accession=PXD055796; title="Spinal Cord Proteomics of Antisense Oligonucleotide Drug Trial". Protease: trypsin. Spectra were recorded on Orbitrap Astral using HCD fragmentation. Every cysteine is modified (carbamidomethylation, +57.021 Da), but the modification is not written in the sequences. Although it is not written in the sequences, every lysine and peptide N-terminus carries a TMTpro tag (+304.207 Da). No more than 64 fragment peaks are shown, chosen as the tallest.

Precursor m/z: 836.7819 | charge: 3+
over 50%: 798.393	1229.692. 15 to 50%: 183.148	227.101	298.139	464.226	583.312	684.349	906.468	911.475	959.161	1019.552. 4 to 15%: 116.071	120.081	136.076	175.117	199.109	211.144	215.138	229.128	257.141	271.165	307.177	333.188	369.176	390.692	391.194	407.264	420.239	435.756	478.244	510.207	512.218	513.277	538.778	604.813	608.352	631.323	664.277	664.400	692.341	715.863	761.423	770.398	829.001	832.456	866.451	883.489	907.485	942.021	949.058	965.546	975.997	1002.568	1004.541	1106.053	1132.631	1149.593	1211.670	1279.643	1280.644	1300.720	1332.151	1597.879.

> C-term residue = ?
Arginine (R)

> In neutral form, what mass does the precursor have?
2507.324 Da, where the mass equals 3 times (m/z − 1.00728).

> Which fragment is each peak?
175.12 y1 +R, 333.19 y3 +SA, 464.23 y4 +M, 692.34 y6 +LD, 906.47 y8 +TI, 1019.55 y9 +L, 1132.63 y10 +L, 1229.69 y11 +P, 1300.72 y12 +A, 1597.88 y15 +PEA, 420.24 b1 +D, 583.31 b2 +Y, 684.35 b3 +T, 798.39 b4 +N, 911.48 b5 +L, 1279.64 b9, 229.13 y2-NH3, 1211.67 y11-H2O, 770.40 a4, 183.15 int LP-CO, 199.11 int PE-CO, 211.14 int LP, 215.14 int LT, 227.10 int PE, 298.14 int PEA, 369.18 int PEAA, 136.08 imm(Y)

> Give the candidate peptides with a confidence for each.
1) DYTNLPEAAPLLTILDMSAR, 99%

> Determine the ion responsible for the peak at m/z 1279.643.
The ion b9 accounts for m/z 1279.643: the first 9 residues (DYTNLPEAA), charge 1+.

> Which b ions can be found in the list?
b1, b2, b3, b4, b5 and b9.